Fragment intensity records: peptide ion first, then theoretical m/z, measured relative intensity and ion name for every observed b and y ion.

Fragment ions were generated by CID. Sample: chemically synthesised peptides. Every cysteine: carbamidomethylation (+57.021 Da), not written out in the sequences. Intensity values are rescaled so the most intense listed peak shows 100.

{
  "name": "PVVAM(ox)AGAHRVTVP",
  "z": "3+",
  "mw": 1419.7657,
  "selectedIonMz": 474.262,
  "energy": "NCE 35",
  "mz_values": [907.511,850.424,836.474,779.452,713.365,708.415,662.364,653.358,642.328,612.830,603.824,585.307,571.356,563.295,553.300,527.777,514.269,503.766,454.259,418.741,415.255,390.230,367.234,316.187,296.197,286.182,215.139,197.128],
  "intensity_values": [1,1,1,1,1,1,12,100,1,37,14,3,1,6,3,3,1,1,6,5,4,1,50,1,2,5,2,5],
  "assignment": ["y9","b9","y8","y7","b8","y6","y13++","b13++","b7","y12++","b12++","b6","y5","y11++","b11++","y10++","b5","b10++","y9++","y8++","y4","y7++","b4","y3","b3","y5++","y2","b2"]
}

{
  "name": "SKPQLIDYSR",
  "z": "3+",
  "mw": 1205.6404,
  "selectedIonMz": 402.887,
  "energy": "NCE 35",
  "mz_values": [945.504,782.441,766.409,667.414,653.325,560.311,554.330,540.241,516.772,473.256,441.246,425.214,391.724,334.211,327.166,313.187,277.668,270.624,262.151,221.126,216.134,213.111,175.119,157.097,131.579],
  "intensity_values": [1,1,1,4,12,3,43,100,2,2,6,16,19,48,16,1,15,8,6,2,10,2,10,1,1],
  "assignment": ["b8","b7","y6","b6","y5","y9++","b5","y4","b9++","b8++","b4","y3","b7++","b6++","y5++","b3","b5++","y4++","y2","b4++","b2","y3++","y1","b3++","y2++"]
}

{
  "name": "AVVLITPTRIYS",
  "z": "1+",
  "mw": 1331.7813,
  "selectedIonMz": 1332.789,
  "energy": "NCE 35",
  "mz_values": [1261.751,1227.746,1162.683,1064.683,1063.615,951.599,950.531,837.446,795.497,736.399,694.450,639.346,597.397,538.298,496.349,383.265,382.197],
  "intensity_values": [2,100,6,21,16,56,9,10,1,22,1,2,9,4,3,3,1],
  "assignment": ["y11","b11","y10","b10","y9","b9","y8","y7","b8","y6","b7","y5","b6","y4","b5","b4","y3"]
}

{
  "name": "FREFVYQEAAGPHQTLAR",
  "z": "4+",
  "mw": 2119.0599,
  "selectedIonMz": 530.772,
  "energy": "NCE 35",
  "mz_values": [1099.521,973.481,970.478,950.517,908.952,879.480,844.431,842.420,830.897,822.458,770.897,725.405,721.363,679.356,658.338,649.812,639.831,625.644,621.301,588.346,587.950,585.783,580.288,575.802,563.290,554.267,550.264,514.267,511.581,511.281,485.743,481.244,475.762,460.288,440.243,433.219,426.890,421.713,411.733,384.204,363.206,359.240,341.189,340.182,317.510,304.177,293.831,246.156,242.473,217.113,180.124,175.119],
  "intensity_values": [1,1,2,1,1,1,2,10,1,1,1,1,17,30,1,5,49,1,19,3,3,27,4,100,2,1,23,11,73,73,49,32,55,3,41,2,15,17,11,4,3,3,2,7,1,4,1,1,2,1,1,2],
  "assignment": ["b8","b17++","b7","y9","y16++","y8","y15++","b6","b14++","y7","y14++","y6","y13++","b5","y17+++","b11++","y12++","b16+++","b10++","y5","b15+++","b9++","b4","y11++","y15+++","b14+++","b8++","y14+++","b13+++","y10++","b7++","y13+++","y9++","y4","y8++","b3","y12+++","b6++","y7++","y11+++","y6++","y3","y10+++","b5++","y9+++","b2","y8+++","y2","y6+++","b3++","y3++","y1"]
}

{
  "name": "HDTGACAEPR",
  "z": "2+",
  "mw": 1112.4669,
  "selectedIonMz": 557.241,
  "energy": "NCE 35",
  "mz_values": [976.415,861.388,842.310,760.341,713.267,703.319,642.230,632.282,488.711,482.199,472.251,470.185,431.198,421.659,401.214,380.674,354.141,352.163,272.172,253.093,175.119],
  "intensity_values": [42,100,65,37,26,16,13,22,7,11,10,8,3,7,10,2,8,3,74,67,5],
  "assignment": ["y9","y8","b8","y7","b7","y6","b6","y5","y9++","b5","y4","b9++","y8++","b8++","y3","y7++","b3","y6++","y2","b2","y1"]
}

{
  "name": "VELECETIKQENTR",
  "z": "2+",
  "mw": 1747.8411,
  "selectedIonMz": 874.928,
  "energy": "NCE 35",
  "mz_values": [1649.780,1574.737,1520.737,1473.689,1407.653,1359.646,1278.611,1230.604,1118.580,1102.545,989.537,974.450,888.490,861.366,825.394,775.406,760.872,760.318,737.348,704.330,680.327,647.311,639.809,631.276,559.794,519.252,495.272,471.245,390.210,342.202,276.167],
  "intensity_values": [1,1,5,2,10,7,32,9,26,3,47,8,30,5,12,100,63,3,1,14,1,69,26,14,2,26,2,5,15,5,2],
  "assignment": ["y13","b13","y12","b12","y11","b11","y10","b10","y9","b9","y8","b8","y7","b7","y13++","y6","y12++","b6","b12++","y11++","b11++","y5","y10++","b5","y9++","y4","y8++","b4","y3","b3","y2"]
}